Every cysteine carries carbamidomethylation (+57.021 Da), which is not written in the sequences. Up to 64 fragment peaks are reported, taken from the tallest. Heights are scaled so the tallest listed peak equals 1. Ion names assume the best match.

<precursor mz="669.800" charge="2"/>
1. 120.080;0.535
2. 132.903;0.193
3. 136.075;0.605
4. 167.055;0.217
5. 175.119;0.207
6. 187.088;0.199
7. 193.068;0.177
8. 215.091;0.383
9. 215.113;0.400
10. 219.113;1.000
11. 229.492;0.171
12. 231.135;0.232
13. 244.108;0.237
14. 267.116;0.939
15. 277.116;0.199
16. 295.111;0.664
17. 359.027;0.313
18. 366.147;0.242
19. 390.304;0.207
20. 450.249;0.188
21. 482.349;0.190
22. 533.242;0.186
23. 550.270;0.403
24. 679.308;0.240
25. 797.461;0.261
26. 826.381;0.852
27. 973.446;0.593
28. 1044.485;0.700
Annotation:
mz,ion
175.119,y1 +R
550.270,y4 +FNN
679.308,y5 +E
826.381,y6 +F
973.446,y7 +F
1044.485,y8 +A
295.111,b2 +YM
366.147,b3 +A
533.242,y4-NH3
267.116,a2
219.113,AF internal
277.116,FE internal
120.080,immonium F
136.075,immonium Y
First choice: YMAFFEFNNR
Est. probability: 0.99
PTMs: none; Calculated monoisotopic mass: 1337.5863 Da; Matched intensity: 69%; Measured neutral mass: 1337.585 Da; Order not shown by the fragments: Y1-M2, F7-N9

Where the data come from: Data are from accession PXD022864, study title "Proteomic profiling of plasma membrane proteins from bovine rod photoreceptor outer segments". The study's record names Bos taurus and Mus musculus. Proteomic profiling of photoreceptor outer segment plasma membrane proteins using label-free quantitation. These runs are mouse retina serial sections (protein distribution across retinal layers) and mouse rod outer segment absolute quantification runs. Recorded for this sample: material: retina serial section; section number: 3. Digestion protease: trypsin. Instrument used: Q Exactive HF. Fragmentation used: HCD.